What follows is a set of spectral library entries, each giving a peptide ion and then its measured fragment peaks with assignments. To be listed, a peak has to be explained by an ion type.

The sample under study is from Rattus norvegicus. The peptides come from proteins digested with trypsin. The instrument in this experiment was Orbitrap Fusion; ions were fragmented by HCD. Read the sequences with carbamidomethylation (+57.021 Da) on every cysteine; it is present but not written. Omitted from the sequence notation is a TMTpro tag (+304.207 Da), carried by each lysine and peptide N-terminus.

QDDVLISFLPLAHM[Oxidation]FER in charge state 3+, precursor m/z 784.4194
120.081/29 = F immonium
175.119/8 = y1
183.149/10 = int LP-CO
211.144/6 = int LP
305.214/5 = tag ion
433.273/7 = b1
476.753/9 = y8-CH4SO++
508.753/11 = y8++
534.267/6 = y4-CH4SO
548.300/9 = b2
663.327/62 = b3
671.326/9 = y5-CH4SO
734.400/5 = a4
735.324/6 = y5
742.363/12 = y6-CH4SO
762.395/100 = b4
806.362/5 = y6
855.447/7 = y7-CH4SO
875.479/65 = b5
952.500/79 = y8-CH4SO
988.563/9 = b6
1016.498/29 = y8
1057.585/24 = b7-H2O
1065.584/9 = y9-CH4SO
1075.595/9 = b7
1212.652/6 = y10-CH4SO
1299.685/12 = y11-CH4SO
1412.768/5 = y12-CH4SO
P(correct): 0.99

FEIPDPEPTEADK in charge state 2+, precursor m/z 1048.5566
199.108/6 = int PT
227.103/5 = int PE
305.214/38 = tag ion
424.288/12 = a1
451.320/62 = y1
452.283/37 = b1
514.213/5 = int PTEAD
553.330/14 = a2
566.347/16 = y2
581.325/100 = b2
637.384/14 = y3
666.414/12 = a3
694.409/49 = b3
906.489/23 = b5
964.526/27 = y6
1190.621/26 = y8
1191.625/39 = y8 iso1
1402.704/5 = y10
P(correct): 0.99

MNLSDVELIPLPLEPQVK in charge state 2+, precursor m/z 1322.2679
183.149/9 = int IP-CO
211.144/10 = int IP
226.119/7 = int PQ
305.215/10 = tag ion
308.197/3 = int PLP
325.187/5 = int PQV
340.187/16 = int PLE
408.260/6 = a1
436.255/22 = b1
451.320/44 = y1
550.298/19 = b2
550.324/6 = int PLPLE
550.389/22 = y2
565.299/3 = int PLEPQ
635.387/8 = a3
663.382/18 = b3
678.447/3 = y3
750.415/10 = b4
775.500/100 = y4
865.441/47 = b5
886.532/7 = y5-H2O
904.542/8 = y5
936.514/3 = a6
964.509/20 = b6
1065.557/4 = a7
1093.552/46 = b7
1114.679/24 = y7
1178.640/4 = a8
1179.642/5 = a8 iso1
1206.636/40 = b8
1319.720/18 = b9
1324.816/13 = y9
1325.818/14 = y9 iso1
P(correct): 0.99

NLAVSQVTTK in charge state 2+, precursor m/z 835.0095
305.215/41 = tag ion
419.258/57 = b1
451.320/72 = y1
504.347/19 = a2
532.342/46 = b2
552.368/29 = y2
575.383/11 = a3
603.379/100 = b3
653.416/58 = y3
702.448/64 = b4
752.484/30 = y4
789.479/20 = b5
899.528/16 = b6-H2O
917.538/38 = b6
967.574/53 = y6
1016.607/25 = b7
1066.644/25 = y7
1117.655/14 = b8
1137.680/17 = y8
P(correct): 0.99